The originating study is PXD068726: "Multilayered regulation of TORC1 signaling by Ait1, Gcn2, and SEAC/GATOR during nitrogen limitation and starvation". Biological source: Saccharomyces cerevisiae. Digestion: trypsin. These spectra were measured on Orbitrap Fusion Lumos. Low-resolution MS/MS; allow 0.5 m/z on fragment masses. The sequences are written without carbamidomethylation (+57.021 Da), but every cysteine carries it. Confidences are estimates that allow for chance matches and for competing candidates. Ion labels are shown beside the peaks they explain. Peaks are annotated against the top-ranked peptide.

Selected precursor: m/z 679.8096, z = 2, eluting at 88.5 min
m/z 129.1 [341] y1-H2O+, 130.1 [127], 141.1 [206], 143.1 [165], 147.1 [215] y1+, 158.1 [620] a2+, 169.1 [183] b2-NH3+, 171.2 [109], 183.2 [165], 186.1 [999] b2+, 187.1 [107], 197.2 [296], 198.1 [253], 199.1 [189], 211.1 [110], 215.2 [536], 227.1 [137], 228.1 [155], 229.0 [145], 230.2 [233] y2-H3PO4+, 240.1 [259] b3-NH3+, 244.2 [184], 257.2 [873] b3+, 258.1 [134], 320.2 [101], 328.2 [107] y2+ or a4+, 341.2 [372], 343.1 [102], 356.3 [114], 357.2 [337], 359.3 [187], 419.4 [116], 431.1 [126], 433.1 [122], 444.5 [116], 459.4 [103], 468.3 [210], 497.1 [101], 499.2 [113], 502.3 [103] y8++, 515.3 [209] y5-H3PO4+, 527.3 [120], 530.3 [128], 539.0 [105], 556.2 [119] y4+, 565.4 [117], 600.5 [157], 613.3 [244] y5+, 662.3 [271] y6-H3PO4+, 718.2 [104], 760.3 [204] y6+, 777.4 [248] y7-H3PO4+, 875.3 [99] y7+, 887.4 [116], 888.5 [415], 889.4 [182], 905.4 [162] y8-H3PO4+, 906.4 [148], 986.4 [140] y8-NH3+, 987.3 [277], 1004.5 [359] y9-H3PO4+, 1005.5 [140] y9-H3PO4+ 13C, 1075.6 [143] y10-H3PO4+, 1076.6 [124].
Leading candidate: NAAVQDFGVET[Phospho]K
Reliability: 99%
PTMs: phosphorylation on T11
Calculated monoisotopic mass: 1357.5915 Da
Intensity explained: 46%
Protein match: Serine/threonine-protein kinase SSK22 (SSK22, P25390)
Observed mass: 1357.605 Da